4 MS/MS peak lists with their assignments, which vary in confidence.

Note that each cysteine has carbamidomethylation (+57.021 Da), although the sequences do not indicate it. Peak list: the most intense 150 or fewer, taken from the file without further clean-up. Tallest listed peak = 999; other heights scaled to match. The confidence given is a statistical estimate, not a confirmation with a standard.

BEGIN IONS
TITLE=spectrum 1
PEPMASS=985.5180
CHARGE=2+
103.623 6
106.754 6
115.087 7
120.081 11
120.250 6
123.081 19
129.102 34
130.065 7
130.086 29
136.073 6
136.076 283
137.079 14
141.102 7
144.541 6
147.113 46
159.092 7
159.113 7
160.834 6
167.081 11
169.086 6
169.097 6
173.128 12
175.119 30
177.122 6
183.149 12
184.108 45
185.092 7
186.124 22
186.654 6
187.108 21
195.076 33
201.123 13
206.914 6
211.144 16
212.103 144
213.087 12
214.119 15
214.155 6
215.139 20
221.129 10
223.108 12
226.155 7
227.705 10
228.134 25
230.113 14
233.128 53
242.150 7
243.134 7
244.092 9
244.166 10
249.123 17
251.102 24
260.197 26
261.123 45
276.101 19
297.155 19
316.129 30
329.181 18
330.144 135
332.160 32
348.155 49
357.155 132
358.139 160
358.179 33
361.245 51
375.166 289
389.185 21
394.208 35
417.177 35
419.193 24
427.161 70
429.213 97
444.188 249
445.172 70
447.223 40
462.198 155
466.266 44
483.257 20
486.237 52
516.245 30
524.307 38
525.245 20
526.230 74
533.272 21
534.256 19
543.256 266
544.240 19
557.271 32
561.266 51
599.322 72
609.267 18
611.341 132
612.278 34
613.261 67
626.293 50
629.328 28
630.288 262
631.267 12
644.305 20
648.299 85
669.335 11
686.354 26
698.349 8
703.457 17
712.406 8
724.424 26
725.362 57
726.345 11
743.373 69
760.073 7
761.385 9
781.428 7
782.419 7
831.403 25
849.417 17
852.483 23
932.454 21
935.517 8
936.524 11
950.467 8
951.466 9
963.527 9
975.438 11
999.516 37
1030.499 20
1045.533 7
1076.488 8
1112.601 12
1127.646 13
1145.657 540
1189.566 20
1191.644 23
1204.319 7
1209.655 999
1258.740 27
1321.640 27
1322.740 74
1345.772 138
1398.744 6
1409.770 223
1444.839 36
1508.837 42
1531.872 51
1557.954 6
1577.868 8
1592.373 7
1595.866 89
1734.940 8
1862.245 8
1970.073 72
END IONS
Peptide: no reliable match

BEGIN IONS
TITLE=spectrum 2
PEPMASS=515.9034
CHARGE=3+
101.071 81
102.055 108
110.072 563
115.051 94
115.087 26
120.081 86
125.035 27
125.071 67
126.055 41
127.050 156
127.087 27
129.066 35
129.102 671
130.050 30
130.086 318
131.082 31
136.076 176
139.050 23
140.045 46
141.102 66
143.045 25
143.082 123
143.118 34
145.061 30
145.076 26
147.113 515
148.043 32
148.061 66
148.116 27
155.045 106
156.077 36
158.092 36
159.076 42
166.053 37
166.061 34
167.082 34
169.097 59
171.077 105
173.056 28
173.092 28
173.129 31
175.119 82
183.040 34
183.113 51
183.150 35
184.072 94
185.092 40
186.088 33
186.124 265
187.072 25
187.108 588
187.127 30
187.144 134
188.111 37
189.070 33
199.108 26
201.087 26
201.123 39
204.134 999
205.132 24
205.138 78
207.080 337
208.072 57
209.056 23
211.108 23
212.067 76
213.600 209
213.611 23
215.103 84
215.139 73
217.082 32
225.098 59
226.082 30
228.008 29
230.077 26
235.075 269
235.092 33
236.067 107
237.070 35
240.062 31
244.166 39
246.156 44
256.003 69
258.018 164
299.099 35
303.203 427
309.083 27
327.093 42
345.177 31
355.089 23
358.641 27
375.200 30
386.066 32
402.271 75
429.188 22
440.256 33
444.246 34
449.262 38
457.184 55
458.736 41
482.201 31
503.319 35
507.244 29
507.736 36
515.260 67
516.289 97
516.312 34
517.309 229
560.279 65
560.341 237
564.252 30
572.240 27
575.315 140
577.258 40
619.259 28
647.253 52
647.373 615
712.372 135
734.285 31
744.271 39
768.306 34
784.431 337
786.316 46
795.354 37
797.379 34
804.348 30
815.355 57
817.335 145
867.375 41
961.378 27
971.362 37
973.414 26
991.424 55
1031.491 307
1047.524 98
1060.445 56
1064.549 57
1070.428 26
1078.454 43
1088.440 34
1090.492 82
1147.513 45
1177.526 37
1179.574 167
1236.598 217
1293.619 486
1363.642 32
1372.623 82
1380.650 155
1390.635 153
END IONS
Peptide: no peptide assigned

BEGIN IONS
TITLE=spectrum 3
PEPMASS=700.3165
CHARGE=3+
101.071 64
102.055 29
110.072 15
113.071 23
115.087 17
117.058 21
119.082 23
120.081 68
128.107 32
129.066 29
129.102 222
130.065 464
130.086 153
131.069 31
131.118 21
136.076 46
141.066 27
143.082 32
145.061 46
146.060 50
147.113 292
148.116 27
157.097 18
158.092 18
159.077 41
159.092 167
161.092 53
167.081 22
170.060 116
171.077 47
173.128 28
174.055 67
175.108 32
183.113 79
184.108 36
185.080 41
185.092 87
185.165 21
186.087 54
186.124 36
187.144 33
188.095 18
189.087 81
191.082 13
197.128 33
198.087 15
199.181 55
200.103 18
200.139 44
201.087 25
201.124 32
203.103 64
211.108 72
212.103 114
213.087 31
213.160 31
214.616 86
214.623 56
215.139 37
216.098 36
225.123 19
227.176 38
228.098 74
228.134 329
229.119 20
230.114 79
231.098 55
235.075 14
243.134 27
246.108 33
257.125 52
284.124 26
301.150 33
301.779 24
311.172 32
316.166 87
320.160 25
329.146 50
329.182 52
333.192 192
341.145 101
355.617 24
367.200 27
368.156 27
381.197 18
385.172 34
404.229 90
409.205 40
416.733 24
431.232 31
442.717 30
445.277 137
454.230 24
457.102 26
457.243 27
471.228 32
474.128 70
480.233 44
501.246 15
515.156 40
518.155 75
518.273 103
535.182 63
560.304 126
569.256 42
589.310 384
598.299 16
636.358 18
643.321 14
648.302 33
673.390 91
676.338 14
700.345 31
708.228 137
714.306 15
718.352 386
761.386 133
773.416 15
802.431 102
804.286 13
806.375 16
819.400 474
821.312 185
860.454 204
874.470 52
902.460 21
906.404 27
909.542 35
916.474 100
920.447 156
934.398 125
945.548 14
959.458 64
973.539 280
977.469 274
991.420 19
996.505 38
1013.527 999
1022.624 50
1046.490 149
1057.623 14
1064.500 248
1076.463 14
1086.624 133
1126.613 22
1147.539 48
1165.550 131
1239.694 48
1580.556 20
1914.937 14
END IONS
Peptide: no confident match

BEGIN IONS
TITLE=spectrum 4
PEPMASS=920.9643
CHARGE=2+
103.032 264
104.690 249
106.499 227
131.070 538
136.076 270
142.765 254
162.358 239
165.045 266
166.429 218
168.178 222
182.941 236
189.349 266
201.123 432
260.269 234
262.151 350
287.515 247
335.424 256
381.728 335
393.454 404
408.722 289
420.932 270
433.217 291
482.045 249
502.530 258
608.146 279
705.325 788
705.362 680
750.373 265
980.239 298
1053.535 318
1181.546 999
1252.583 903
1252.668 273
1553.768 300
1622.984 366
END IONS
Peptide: unassigned

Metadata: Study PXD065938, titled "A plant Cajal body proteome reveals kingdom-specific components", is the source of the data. The sample was obtained from Nicotiana benthamiana. Proteins were proteolysed with trypsin. The peak lists were processed by MaxQuant, which moves fragments of known charge to their 1+ m/z.